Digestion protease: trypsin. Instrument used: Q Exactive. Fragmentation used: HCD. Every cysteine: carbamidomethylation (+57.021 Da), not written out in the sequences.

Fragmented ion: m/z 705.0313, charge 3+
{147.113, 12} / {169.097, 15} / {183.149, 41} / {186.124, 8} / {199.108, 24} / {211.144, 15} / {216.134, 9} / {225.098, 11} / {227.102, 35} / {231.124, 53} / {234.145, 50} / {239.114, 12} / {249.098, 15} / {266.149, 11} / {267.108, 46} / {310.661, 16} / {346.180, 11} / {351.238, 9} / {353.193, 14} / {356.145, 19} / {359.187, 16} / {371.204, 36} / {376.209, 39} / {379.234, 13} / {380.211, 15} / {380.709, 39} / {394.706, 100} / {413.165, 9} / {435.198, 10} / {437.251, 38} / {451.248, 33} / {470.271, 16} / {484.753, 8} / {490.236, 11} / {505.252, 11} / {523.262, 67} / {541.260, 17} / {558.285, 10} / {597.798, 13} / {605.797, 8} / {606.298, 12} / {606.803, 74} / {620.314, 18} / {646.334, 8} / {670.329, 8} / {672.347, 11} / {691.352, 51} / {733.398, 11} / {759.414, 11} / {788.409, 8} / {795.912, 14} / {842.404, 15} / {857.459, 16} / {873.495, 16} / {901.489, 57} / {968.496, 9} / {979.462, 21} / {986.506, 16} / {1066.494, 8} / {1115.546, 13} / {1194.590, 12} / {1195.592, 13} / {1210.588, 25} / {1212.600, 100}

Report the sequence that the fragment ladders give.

The neutral mass of the precursor (m/z 705.0313, 3+) is 2112.072 Da.

y series (read from the C-terminus; start 19.018, water plus a proton):
y1 147.113: +128.095 = K
y2 234.145: +87.032 = S
y3 371.204: +137.059 = H
y4 470.271: +99.067 = V
y ion 672.347: +202.076 = a gap that could be A + M, or D + S, or T + T
y ion 857.459: +185.112 = a gap that could be G + K
y ion 986.506: +129.047 = E
y ion 1115.546: +129.040 = E
y ion 1212.600: +97.054 = P
From the final y ion to the whole peptide (MH+): 900.48 = an open gap

b series, reading in from the N-terminus, initial value a proton (1.007):
b ion 523.262: +522.255 = an open gap
b ion 620.314: +97.052 = P
b ion 691.352: +71.038 = A
b ion 788.409: +97.057 = P
b ion 901.489: +113.080 = L/I

What the steps support is <522.255>PAPLPEE<185.112><202.076>VHSK; they leave the rest open. L = Leu or Ile.

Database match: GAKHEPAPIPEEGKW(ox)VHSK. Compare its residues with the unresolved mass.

GAKHE weighs 522.255, for the gap of 522.255.
GK weighs 185.116, for the gap of 185.112.
W(ox) weighs 202.074, for the gap of 202.076.
The peptide's calculated mass is 2112.075 Da.

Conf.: 0.90
Peak labels: y1 147.113; PA internal 169.097; PI-28 internal 183.149; GK internal 186.124; EP-28 internal 199.108; PI internal 211.144; y2-18 216.134; HS internal 225.098; EP internal 227.102; y2 234.145; HE-28 internal 239.114; HE-18 internal 249.098; PAP internal 266.149; HE internal 267.108; b6^2 310.661; b7^2 346.180; y3-18 353.193; PEE internal 356.145; y3 371.204; b4-18 376.209; PAPI internal 379.234; b8^2 394.706; PEEG internal 413.165; HEPA internal 435.198; b9^2 451.248; y4 470.271; y8-18^2 484.753; b5-18 505.252; b5 523.262; PEEGK internal 541.260; y10-18^2 597.798; y10^2 606.803; b6 620.314; y5 672.347; b7 691.352; b8 788.409; y14^2 795.912; y7 857.459; a9 873.495; b9 901.489; y8-18 968.496; y8 986.506; y9 1115.546; y10-18 1194.590; y10-18 isotope 1195.592; y10 1212.600